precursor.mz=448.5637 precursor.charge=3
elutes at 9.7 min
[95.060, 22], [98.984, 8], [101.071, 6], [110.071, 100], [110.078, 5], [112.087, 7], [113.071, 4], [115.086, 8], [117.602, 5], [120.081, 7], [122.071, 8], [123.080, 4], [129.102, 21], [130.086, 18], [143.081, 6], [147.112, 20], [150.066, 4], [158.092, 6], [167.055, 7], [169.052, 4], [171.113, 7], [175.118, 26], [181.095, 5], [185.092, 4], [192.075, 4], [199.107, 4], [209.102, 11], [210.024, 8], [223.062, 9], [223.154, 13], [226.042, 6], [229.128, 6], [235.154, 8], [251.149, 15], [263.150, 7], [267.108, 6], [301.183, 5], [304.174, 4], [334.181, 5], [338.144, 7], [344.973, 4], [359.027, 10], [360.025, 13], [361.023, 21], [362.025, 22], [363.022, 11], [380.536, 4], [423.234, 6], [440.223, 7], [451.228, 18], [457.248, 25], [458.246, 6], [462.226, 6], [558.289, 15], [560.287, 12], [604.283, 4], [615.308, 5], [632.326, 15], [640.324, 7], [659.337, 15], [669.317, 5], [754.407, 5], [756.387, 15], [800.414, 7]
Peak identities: y1 +R = 175.12 | y4 +PAN = 457.25 | y4++ = 229.13 | y5 +T = 558.29 | y6 +T = 659.34 | y7 +P = 756.39 | b2 +HL = 251.15 | b4 +AE = 451.23 | y1-NH3 = 158.09 | y4-NH3 = 440.22 | b3-H2O = 304.17 | a2 = 223.15 | a4 = 423.23 | int. AEH = 338.14 | Imm-H = 110.07 | Imm-R-NH3 = 112.09
Call: HLAEHPTTPANR
Chance of being right: 99%
Mods: none; Molecular formula: C57H90N20O18; Error: -3.7 ppm; Protein match: Cation efflux system protein CzcA (czcA, A0A0K2GDU9); Observed mass: 1342.669 Da; Residues whose order the peaks leave open: H1-L2, A3-E4, P9-N11

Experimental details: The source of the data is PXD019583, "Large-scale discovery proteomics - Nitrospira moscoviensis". The sample comes from Nitrospira moscoviensis. Sample details: run type: fraction series; strain: M-1; genome: NZ_CP011801.1; material: cells; medium: NOB mineral salts medium with nitrite; setting: membrane bioreactor, steady state; extract: soluble protein fraction, high pH reversed-phase fractionated; fraction: high pH fraction 2. The peptides result from digestion with trypsin. Run on Q Exactive.